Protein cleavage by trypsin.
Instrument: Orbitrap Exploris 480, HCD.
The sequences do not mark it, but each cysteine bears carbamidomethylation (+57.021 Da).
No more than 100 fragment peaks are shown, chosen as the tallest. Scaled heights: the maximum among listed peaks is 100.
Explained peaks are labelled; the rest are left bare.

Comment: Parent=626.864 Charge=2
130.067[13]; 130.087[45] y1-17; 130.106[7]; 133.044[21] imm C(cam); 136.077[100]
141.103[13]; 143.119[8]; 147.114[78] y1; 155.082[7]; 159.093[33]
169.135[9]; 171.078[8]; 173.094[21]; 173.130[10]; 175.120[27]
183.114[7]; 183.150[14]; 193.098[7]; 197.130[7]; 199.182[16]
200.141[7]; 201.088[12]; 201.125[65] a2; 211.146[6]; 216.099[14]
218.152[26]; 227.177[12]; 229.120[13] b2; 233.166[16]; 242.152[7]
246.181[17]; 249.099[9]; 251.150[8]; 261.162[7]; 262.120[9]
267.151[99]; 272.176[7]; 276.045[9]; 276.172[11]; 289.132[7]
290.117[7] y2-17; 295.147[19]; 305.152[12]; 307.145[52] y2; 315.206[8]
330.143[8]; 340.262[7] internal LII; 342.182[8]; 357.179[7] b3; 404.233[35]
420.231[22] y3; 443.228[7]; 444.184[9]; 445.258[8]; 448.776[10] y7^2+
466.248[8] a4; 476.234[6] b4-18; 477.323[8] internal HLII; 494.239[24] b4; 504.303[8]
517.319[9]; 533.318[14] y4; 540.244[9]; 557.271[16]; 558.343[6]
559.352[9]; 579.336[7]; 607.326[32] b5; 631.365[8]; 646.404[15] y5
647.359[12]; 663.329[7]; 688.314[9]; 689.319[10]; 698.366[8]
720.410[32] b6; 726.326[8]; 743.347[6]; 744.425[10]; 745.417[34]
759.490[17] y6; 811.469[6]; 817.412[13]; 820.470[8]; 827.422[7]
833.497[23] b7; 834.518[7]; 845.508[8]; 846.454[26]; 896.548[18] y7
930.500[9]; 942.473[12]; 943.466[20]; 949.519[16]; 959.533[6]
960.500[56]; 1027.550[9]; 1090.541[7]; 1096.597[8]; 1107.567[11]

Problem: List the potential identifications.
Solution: DIQHLIILCK (confidence 0.99)
Probable second peptide in the scan: FFNTNNLWAK/2 at m/z 627.82, with y2 218.152, b2 295.147, y3 404.233, y4 517.319, y5 631.365, y7 846.454, y8 960.500, y9 1107.567